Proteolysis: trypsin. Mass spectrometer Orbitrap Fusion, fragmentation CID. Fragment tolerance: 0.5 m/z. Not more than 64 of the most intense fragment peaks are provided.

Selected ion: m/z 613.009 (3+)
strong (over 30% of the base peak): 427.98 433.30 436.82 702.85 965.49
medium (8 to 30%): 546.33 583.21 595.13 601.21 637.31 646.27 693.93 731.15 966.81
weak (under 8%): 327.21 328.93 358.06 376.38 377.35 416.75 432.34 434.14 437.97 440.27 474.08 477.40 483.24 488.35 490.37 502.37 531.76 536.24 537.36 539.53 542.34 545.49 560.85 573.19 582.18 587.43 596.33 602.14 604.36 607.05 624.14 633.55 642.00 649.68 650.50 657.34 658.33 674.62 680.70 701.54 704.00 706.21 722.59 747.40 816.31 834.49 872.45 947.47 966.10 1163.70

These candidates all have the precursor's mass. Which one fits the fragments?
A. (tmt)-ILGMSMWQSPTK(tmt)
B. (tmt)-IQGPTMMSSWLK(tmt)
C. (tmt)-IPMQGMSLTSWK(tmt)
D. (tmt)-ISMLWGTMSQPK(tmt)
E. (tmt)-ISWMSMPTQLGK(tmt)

E.

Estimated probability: 99%
Ion assignments:
376.38 → y1
427.98 → y6-H2O++
433.30 → y2
434.14 → y2 isotope
436.82 → y6++
483.24 → b6++
502.37 → y7++
531.76 → b7++
637.31 → b9-H2O++
646.27 → b9++
693.93 → b10-H2O++
702.85 → b10++
731.15 → b11++
747.40 → b4
834.49 → b5
872.45 → y6
947.47 → b6-H2O
965.49 → b6
1163.70 → b8